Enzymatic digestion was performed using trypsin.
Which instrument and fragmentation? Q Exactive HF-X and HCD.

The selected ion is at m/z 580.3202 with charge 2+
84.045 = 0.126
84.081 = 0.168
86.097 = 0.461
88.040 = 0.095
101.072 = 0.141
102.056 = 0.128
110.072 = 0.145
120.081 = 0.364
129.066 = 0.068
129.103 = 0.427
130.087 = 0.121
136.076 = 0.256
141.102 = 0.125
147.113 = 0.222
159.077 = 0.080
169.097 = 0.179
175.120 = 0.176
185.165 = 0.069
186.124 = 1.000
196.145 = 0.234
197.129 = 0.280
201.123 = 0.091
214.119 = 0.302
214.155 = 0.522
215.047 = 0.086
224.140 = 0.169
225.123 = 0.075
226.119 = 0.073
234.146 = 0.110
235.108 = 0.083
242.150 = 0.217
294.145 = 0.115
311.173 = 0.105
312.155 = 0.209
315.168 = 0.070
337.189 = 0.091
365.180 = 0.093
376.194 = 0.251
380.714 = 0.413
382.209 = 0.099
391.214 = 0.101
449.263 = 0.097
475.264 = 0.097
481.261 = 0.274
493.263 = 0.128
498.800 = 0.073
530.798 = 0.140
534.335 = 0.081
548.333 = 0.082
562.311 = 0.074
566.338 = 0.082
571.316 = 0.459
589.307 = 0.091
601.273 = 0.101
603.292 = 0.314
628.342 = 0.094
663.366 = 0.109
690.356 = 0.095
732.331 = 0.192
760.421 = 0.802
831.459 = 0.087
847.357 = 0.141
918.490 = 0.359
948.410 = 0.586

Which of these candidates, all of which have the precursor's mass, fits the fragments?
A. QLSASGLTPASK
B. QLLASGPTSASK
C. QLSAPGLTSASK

Choice C, QLSAPGLTSASK. How many b and y ions does each candidate match? 7 for A, 5 for B and 9 for C.

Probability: 99%
Matched peaks: y1 (147.11); y2 (234.15); y5 (493.26); y7 (663.37); y8 (760.42); y8++ (380.71); y9 (831.46); y10 (918.49); b2 (242.15); y1-H2O (129.10); y1-NH3 (130.09); b2-H2O (224.14); b2-NH3 (225.12); b3-H2O (311.17); b3-NH3 (312.16); b4-H2O (382.21); a1 (101.07); a2 (214.16); precursor-H2O++ (571.32); internal APG (226.12); imm. Q-NH3 (84.05); imm. K-NH3 (84.08); imm. L/I (86.10)